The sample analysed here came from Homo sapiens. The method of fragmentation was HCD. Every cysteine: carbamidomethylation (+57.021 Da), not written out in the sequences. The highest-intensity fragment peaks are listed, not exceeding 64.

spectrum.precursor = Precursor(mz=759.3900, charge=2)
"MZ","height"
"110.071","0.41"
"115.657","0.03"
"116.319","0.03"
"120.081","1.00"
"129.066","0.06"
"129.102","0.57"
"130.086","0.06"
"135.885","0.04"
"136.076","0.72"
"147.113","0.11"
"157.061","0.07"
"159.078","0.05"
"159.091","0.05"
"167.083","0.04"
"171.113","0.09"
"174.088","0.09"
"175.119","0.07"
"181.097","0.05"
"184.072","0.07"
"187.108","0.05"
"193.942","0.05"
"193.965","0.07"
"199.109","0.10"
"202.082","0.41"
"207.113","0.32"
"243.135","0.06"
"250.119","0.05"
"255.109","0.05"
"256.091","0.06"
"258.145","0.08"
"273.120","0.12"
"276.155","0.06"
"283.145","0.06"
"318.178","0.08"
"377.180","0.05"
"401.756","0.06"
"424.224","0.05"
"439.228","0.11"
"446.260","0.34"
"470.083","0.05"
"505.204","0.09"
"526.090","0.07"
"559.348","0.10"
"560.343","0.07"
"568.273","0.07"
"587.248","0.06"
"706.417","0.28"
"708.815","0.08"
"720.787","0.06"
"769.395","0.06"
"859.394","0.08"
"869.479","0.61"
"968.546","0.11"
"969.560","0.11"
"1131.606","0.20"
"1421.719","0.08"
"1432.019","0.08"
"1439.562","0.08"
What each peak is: 120.081 -> imm F; 129.102 -> y1-H2O; 130.086 -> y1-NH3; 136.076 -> imm Y; 147.113 -> y1; 159.078 -> internal-SA; 171.113 -> internal-LG; 174.088 -> a2; 184.072 -> b2-H2O; 202.082 -> b2; 243.135 -> internal-LE; 255.109 -> b3-H2O; 256.091 -> b3-NH3; 258.145 -> y2-H2O; 273.120 -> b3; 276.155 -> y2; 377.180 -> internal-NYV; 424.224 -> internal-YFL; 446.260 -> y4; 559.348 -> y5; 706.417 -> y6; 869.479 -> y7; 968.546 -> y8; 1131.606 -> y9
Best match: NSANYVYFLGLEK
Assignment confidence: 90%
Modifications: none
Formula: C71H104N16O21
Explained intensity: 65%
Bonds covered: 10 of 12
Source protein: Geranylgeranyl pyrophosphate synthase (GGPS1, O95749)
Residues: 90-102
Species: Homo sapiens
Precursor neutral mass: 1516.765 Da